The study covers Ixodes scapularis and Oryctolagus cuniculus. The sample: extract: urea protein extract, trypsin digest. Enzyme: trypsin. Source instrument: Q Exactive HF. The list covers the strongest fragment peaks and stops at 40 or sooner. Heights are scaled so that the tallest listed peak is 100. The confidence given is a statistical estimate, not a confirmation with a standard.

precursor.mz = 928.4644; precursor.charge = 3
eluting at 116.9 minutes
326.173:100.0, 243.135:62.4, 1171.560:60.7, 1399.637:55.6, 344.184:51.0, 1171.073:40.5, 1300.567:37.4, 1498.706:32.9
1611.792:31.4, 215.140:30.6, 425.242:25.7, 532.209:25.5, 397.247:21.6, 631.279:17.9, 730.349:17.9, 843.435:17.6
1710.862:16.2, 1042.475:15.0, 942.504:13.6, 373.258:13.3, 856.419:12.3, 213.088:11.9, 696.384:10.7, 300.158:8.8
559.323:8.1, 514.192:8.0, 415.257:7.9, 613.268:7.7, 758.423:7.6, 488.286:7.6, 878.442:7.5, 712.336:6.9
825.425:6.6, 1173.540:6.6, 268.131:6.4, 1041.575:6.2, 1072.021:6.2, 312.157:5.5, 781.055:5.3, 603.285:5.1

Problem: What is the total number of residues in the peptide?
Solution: Number of residues: 25.

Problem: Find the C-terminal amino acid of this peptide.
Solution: It is arginine (R).

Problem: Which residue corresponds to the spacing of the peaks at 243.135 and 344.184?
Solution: gap=101.049; residue=threonine (T); residue mass=101.048

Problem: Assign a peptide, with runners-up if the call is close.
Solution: IETVPTSMDVVLVVEEDAC(cam)HADVVR - very strong

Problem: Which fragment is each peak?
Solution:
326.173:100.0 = b3-H2O, 243.135:62.4 = b2, 1171.560:60.7 = ?, 1399.637:55.6 = y12, 344.184:51.0 = b3, 1171.073:40.5 = y21²⁺, 1300.567:37.4 = y11, 1498.706:32.9 = y13
1611.792:31.4 = y14, 215.140:30.6 = a2, 425.242:25.7 = b4-H2O, 532.209:25.5 = internal PTSMD, 397.247:21.6 = ?, 631.279:17.9 = internal PTSMDV, 730.349:17.9 = ?, 843.435:17.6 = ?
1710.862:16.2 = y15, 1042.475:15.0 = y9, 942.504:13.6 = ?, 373.258:13.3 = y3, 856.419:12.3 = y7, 213.088:11.9 = ?, 696.384:10.7 = y6, 300.158:8.8 = ?
559.323:8.1 = y5, 514.192:8.0 = ?, 415.257:7.9 = ?, 613.268:7.7 = ?, 758.423:7.6 = ?, 488.286:7.6 = y4, 878.442:7.5 = ?, 712.336:6.9 = ?
825.425:6.6 = ?, 1173.540:6.6 = ?, 268.131:6.4 = ?, 1041.575:6.2 = ?, 1072.021:6.2 = y19²⁺, 312.157:5.5 = ?, 781.055:5.3 = ?, 603.285:5.1 = ?

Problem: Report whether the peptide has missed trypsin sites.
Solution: No.

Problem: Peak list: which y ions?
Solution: y3, y4, y5, y6, y7, y9, y11, y12, y13, y14, y15, y19 and y21.